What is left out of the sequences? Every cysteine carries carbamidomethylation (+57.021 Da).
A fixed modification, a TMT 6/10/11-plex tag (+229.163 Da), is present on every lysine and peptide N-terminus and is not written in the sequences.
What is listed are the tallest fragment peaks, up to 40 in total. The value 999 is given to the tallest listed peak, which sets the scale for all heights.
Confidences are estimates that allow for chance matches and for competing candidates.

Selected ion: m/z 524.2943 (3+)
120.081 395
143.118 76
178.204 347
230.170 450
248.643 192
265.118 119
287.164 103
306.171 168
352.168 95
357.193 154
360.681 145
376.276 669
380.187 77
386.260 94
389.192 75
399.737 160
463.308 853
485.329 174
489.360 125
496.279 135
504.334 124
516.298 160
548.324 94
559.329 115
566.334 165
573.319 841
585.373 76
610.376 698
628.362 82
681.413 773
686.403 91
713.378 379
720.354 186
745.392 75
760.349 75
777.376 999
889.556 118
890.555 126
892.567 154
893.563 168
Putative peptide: ATNGM[+15.9949]GLAFSK
Posterior probability: 0.99
Other candidates: nothing close
Molecular formula: C63[13C]8H117N15[15N]2O20S; Calculated monoisotopic mass: 1569.8591 Da; Mass error: +1.3 ppm; Intensity explained: 64%; Cleavages seen: 8 of 10; Organism: Mus musculus
Ions assigned:
- imm F, 120.08
- tag ion, 230.17
- y1, 376.28
- y2, 463.31
- b3, 516.30
- b4, 573.32
- y3, 610.38
- y4, 681.41
- b6-CH4SO, 713.38
- b5, 720.35
- b6-NH3, 760.35
- b6, 777.38

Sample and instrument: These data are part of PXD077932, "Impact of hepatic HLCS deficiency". Sample species: Mus musculus. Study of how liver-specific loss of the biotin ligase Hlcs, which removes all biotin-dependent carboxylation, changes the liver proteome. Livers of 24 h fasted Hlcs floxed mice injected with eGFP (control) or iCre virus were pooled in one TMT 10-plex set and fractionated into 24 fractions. The sample: run type: fraction series; material: liver; genotype: Hlcs floxed; time: 24 h fasted; tmt mix: eGFP-injected control and iCre-injected Hlcs liver knockout; fraction: 8. Digestion was done with trypsin. Setup: Orbitrap Fusion Lumos, HCD.